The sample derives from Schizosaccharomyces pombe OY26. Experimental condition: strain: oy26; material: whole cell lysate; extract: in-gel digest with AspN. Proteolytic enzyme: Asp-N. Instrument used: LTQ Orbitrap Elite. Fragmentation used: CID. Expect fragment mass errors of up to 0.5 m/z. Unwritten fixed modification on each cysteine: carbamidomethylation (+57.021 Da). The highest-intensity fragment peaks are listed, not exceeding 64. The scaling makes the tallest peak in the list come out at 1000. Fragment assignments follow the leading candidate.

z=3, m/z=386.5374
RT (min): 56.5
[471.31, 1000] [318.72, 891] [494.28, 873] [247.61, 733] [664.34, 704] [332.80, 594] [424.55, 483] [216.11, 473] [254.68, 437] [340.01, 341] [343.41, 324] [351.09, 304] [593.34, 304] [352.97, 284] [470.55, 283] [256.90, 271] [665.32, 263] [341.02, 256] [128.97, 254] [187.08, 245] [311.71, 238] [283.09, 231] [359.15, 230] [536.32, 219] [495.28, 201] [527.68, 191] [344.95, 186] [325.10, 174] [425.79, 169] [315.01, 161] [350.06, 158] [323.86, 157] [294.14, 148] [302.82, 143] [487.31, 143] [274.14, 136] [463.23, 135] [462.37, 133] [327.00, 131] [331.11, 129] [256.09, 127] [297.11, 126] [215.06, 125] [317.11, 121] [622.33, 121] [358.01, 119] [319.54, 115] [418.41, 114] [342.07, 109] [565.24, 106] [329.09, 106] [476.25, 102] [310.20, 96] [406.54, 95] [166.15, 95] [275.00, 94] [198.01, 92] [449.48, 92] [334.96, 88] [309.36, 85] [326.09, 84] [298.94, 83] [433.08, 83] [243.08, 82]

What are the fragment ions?
166.15: y1 +M(+15.99), 294.14: y2 +K, 494.28: y4 +LS, 565.24: y5 +A, 283.09: y5 2+, 622.33: y6 +G, 311.71: y6 2+, 215.06: b2 +DV, 536.32: b5 +HAL, 593.34: b6 +G, 297.11: b6 2+, 664.34: b7 +A, 332.80: b7 2+, 433.08: b9 2+ +LS, 187.08: a2, 495.28: y4 iso1, 665.32: b7 iso1

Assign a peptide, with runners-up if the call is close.
#1 DVHALGALSKM(+15.99) (prob. 0.99)

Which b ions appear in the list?
b2, b5, b6, b7 and b9.

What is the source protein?
Alanine--tRNA ligase (ala1, O13914), residues 477 to 487.